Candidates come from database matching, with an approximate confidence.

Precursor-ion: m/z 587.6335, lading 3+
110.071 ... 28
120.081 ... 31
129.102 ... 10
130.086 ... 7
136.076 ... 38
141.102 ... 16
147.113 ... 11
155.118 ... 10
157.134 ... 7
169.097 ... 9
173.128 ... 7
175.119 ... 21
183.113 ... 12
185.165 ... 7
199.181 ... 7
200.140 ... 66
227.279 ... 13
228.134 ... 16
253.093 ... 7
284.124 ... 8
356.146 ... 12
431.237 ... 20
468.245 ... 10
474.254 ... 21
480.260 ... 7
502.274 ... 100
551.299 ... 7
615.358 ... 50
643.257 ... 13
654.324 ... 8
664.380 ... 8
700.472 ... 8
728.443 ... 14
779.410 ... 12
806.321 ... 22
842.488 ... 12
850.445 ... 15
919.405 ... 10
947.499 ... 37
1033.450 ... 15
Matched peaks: 175.119 -> y1 +R, 431.237 -> y4 +NAA, 502.274 -> y5 +A, 615.358 -> y6 +I, 728.443 -> y7 +L, 842.488 -> y8 +N, 169.097 -> b2 +AP, 643.257 -> b6, 806.321 -> b7 +Y, 919.405 -> b8 +L, 1033.450 -> b9 +N, 141.102 -> a2, 200.140 -> internal-LN-CO, 228.134 -> internal-LN, 356.146 -> internal-PEE, 136.076 -> Imm-Y
Top candidate: APEESEYLNLIANAAR (almost certain)
Molecular formula: C76H121N21O27
Theoretical neutral mass: 1759.8741 Da
Matched intensity: 59%
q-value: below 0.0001

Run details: The proteins underwent trypsin digestion. Fragmentation: HCD.